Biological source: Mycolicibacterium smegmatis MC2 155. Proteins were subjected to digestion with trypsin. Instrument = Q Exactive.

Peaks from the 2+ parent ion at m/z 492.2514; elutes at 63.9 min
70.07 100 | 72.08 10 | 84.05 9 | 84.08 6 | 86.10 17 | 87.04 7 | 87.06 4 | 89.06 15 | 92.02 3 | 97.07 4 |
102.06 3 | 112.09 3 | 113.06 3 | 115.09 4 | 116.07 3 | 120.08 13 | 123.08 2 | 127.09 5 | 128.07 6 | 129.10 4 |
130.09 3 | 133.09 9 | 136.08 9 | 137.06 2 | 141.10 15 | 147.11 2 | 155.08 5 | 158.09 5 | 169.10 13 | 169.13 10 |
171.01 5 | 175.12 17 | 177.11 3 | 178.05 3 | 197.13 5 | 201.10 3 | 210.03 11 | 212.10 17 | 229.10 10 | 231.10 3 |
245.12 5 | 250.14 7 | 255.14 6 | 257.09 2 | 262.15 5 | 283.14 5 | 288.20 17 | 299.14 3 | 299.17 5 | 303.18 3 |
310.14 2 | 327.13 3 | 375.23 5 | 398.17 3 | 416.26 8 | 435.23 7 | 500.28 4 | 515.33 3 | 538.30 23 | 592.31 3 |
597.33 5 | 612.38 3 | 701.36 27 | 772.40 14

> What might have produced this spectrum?
GGPAYYLSR - 99%

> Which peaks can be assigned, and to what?
immonium P (70.07) | immonium L/I (86.10) | a2 (87.06) | immonium R-NH3 (112.09) | internal GP-CO (127.09) | immonium Y (136.08) | internal PA-CO (141.10) | internal GP (155.08) | y1-NH3 (158.09) | internal PA (169.10) | y1 (175.12) | b3 (212.10) | y2-NH3 (245.12) | a4 (255.14) | y2 (262.15) | b4 (283.14) | internal YY-CO (299.14) | internal YY (327.13) | y3 (375.23) | internal AYY (398.17) | y7^2 (435.23) | y4 (538.30) | y5 (701.36) | y6 (772.40)

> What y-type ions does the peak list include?
y1, y2, y3, y4, y5, y6 and y7.

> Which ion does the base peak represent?
The identity of the m/z 70.07 peak is immonium P: the immonium ion of proline.

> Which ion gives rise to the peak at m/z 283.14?
The peak at m/z 283.14 belongs to b4, i.e. the first 4 residues (GGPA), charge 1+.

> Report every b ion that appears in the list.
b3 and b4.